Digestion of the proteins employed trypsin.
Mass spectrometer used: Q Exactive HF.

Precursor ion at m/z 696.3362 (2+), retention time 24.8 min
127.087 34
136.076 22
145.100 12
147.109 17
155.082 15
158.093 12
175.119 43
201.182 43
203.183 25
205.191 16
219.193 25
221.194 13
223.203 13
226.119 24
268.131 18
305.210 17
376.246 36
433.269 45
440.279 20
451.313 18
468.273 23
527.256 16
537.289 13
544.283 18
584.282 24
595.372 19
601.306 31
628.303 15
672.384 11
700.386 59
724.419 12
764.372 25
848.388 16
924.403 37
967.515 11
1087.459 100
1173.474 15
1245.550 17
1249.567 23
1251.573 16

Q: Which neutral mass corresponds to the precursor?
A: The calculation (m/z − 1.00728) × 2 returns 1390.658 Da.

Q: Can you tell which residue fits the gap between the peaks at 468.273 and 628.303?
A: The spacing of 160.030 matches cysteine (C) with carbamidomethylation, whose residue mass is 160.031.

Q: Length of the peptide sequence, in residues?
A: Residues: 9.

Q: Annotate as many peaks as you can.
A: 136.076 imm. Y, 158.093 y1-NH3, 175.119 y1, 305.210 intact tag, 440.279 a1, 468.273 b1, 527.256 y5-NH3, 544.283 y5, 584.282 y6-NH3, 601.306 y6, 628.303 b2, 764.372 y7, 848.388 b4, 924.403 y8

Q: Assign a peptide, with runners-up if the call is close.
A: (itraq8)-YC(cam)YGPQGSR
Confidence: very high, 99%

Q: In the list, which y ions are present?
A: y1, y5, y6, y7 and y8.